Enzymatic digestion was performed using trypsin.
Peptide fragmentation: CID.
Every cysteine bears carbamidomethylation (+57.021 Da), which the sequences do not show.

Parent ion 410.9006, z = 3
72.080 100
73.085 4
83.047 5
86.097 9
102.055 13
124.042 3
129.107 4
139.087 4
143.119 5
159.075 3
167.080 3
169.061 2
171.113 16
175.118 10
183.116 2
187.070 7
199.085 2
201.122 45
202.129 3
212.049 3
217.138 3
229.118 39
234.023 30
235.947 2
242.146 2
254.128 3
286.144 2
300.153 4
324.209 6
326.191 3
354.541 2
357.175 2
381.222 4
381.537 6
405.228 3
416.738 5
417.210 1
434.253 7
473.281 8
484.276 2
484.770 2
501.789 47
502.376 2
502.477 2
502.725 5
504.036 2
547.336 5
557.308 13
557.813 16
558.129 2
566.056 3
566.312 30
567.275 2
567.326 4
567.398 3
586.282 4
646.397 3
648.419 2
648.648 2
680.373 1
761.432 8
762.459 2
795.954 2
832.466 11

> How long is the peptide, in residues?
Peptide length = 11 residues.

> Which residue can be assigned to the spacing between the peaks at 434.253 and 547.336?
The spacing comes out at 113.083. That corresponds to leucine or isoleucine (L/I), residue mass 113.084.

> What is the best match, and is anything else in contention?
VEGLADVIMKR
Estimated probability: 99%

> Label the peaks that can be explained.
72.080,imm V
501.789,y9++
201.122,a2+
229.118,b2+
566.312,y10++
557.813,y10-H2O++ isotope
171.113,internal GL
557.308,y10-H2O++
102.055,imm E
832.466,y7+
175.118,y1+
86.097,imm L/I
761.432,y6+
473.281,y8++
434.253,y3+
187.070,internal EG
143.119,internal GL-CO
547.336,y4+
416.738,y7++
73.085,imm V isotope
300.153,internal EGL
381.222,y6++
405.228,precursor-NH3+++
159.075,internal EG-CO
357.175,internal GLAD
567.275,b6-H2O+
169.061,internal EG-H2O

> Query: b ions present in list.
b2.

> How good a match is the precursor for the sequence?
Using the theoretical m/z of 410.9007, one obtains an error of -0.2 ppm.

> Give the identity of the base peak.
m/z 72.080 represents imm V, namely the immonium ion of valine.

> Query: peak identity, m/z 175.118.
That's y1+ at m/z 175.118, in other words the last residue (R), charge 1+.